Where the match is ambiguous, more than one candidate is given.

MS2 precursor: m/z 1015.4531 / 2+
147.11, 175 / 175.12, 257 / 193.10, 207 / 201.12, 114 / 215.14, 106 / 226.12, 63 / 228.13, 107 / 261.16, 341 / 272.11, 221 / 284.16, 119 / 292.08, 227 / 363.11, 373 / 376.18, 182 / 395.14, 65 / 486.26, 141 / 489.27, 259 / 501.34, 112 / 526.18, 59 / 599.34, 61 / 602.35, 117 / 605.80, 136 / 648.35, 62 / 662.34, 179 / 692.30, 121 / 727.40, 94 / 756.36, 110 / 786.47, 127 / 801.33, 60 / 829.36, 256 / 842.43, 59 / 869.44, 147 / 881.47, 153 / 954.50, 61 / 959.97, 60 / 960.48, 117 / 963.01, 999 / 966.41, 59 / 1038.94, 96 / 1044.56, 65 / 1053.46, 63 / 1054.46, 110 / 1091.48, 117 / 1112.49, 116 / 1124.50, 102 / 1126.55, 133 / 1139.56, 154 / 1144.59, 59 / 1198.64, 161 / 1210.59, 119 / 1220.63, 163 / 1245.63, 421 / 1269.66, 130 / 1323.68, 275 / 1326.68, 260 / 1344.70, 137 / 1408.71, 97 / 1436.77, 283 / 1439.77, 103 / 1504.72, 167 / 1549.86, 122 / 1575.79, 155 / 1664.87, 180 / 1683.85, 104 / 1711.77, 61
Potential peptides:
1. MC[+57.0215]AYC[+57.0215]VTEPSAGSDVAAIK 90%
Mods: carbamidomethylation on C2 and carbamidomethylation on C5
Chemical formula: C84H136N22O30S3
Bonds covered: 8 of 18
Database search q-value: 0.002
Protein: Medium-chain specific acyl-CoA dehydrogenase, mitochondrial (Acadm, P45952)
Location: 155-173
Precursor neutral mass: 2028.892 Da
Matched peaks: 1245.63 = y13 | 363.11 = b3 | 1326.68 = y14-18 | 292.08 = b2 | 147.11 = y1 | 1504.72 = y15 | 1344.70 = y14 | 501.34 = y5 | 395.14 = int. C[+57.0215]AY | 599.34 = y6-17 | 526.18 = b4 | 1144.59 = y12

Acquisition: The sample was obtained from Mus musculus. Sample details: genotype: wild type. Digestion enzyme: trypsin. These are HCD spectra acquired on Q Exactive Plus.